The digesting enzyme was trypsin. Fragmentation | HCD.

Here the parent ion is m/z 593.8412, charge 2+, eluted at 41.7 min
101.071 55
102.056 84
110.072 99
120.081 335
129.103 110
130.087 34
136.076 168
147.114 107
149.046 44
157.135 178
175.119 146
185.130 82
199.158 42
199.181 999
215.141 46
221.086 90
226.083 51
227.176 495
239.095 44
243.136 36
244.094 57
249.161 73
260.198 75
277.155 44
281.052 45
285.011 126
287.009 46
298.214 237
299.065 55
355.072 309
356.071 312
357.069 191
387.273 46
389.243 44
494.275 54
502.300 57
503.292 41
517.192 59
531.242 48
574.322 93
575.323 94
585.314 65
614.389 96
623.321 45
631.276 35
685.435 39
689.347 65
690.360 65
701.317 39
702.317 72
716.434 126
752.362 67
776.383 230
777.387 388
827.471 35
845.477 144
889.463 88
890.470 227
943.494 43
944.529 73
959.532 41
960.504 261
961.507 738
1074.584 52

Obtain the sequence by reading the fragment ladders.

The precursor, m/z 593.8412 with charge state 2+, has neutral mass 1185.668 Da.

In the y series, reading runs from the C-terminus and begins at water plus a proton (19.018):
y1 147.114: +128.096 = K
y2 260.198: +113.084 = L/I
y3 389.243: +129.045 = E
y5 574.322: +185.079 = perhaps A + N, or G + Q (order unknown)
y6 689.347: +115.025 = D
y7 776.383: +87.036 = S
y8 889.463: +113.080 = L/I
y9 960.504: +71.041 = A
Delta (MH+ - last y): 226.17 = a mass that would fit L/I + L/I

b series, read from the N-terminus, starting from a proton (1.007):
b2 227.176: +226.169 = a mass that would fit L/I + L/I
b3 298.214: +71.038 = A

These singly charged ions give only part of the sequence: (226.169 Da)ALSD(185.079 Da)ELK. Leu and Ile weigh the same, so both are written L.

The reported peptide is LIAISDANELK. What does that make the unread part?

The gap of 226.169 is LI, calculated 226.168.
The gap of 185.079 is AN, calculated 185.080.
Whole peptide: calculated 1185.661 Da, measured 1185.668.

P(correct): 99%
Fragment ions: 199.181 (a2) | 227.176 (b2) | 960.504 (y9) | 298.214 (b3) | 776.383 (y7) | 129.103 (y1-H2O) | 147.114 (y1) | 574.322 (y5) | 889.463 (y8) | 102.056 (immonium E) | 260.198 (y2) | 689.347 (y6) | 389.243 (y3) | 130.087 (y1-NH3)